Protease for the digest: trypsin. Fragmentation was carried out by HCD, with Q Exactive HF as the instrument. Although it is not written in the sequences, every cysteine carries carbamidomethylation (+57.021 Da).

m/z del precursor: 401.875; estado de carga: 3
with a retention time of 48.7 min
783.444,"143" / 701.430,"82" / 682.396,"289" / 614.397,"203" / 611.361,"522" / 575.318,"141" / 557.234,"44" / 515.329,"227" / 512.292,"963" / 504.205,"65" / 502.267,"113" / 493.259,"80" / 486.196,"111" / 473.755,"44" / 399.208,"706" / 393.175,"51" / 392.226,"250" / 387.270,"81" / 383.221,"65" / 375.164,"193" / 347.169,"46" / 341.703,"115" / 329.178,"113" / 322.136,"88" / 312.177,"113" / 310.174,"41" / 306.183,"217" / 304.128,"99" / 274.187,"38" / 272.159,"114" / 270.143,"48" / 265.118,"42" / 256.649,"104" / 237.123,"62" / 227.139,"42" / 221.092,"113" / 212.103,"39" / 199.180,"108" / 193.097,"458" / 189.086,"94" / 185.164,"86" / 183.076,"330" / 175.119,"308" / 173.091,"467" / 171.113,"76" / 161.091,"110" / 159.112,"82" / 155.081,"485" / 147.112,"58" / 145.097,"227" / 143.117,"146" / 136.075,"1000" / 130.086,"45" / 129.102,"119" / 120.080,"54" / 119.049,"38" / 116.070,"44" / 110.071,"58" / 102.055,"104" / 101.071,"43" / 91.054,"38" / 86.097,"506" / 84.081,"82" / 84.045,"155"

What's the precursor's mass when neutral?
In daltons, 1202.603, from (m/z − 1.00728) × 3.

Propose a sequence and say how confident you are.
EAGYTAVISHR, probability 99%

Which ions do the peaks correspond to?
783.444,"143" y7 / 701.430,"82" unassigned / 682.396,"289" y6 / 614.397,"203" unassigned / 611.361,"522" y5 / 575.318,"141" unassigned / 557.234,"44" unassigned / 515.329,"227" unassigned / 512.292,"963" y4 / 504.205,"65" b5-H2O / 502.267,"113" y9++ / 493.259,"80" y9-H2O++ / 486.196,"111" unassigned / 473.755,"44" y8++ / 399.208,"706" y3 / 393.175,"51" internal-AGYT / 392.226,"250" y7++ / 387.270,"81" unassigned / 383.221,"65" y7-H2O++ / 375.164,"193" unassigned / 347.169,"46" unassigned / 341.703,"115" y6++ / 329.178,"113" unassigned / 322.136,"88" internal-GYT / 312.177,"113" y2 / 310.174,"41" unassigned / 306.183,"217" y5++ / 304.128,"99" internal-GYT-H2O / 274.187,"38" unassigned / 272.159,"114" internal-TAV / 270.143,"48" unassigned / 265.118,"42" internal-YT / 256.649,"104" y4++ / 237.123,"62" internal-YT-CO / 227.139,"42" unassigned / 221.092,"113" internal-GY / 212.103,"39" unassigned / 199.180,"108" unassigned / 193.097,"458" internal-GY-CO / 189.086,"94" unassigned / 185.164,"86" unassigned / 183.076,"330" b2-H2O / 175.119,"308" y1 / 173.091,"467" a2 / 171.113,"76" internal-AV / 161.091,"110" unassigned / 159.112,"82" unassigned / 155.081,"485" unassigned / 147.112,"58" unassigned / 145.097,"227" unassigned / 143.117,"146" internal-AV-CO / 136.075,"1000" Y immonium / 130.086,"45" unassigned / 129.102,"119" unassigned / 120.080,"54" unassigned / 119.049,"38" unassigned / 116.070,"44" unassigned / 110.071,"58" H immonium / 102.055,"104" a1 / 101.071,"43" unassigned / 91.054,"38" unassigned / 86.097,"506" L/I immonium / 84.081,"82" unassigned / 84.045,"155" E-H2O immonium

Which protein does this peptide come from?
Enolase (eno, A0A380BFZ5, Shewanella algae), residues 360 to 370.

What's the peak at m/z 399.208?
m/z 399.208 is labelled y3, which refers to the last 3 residues (SHR), charge 1+.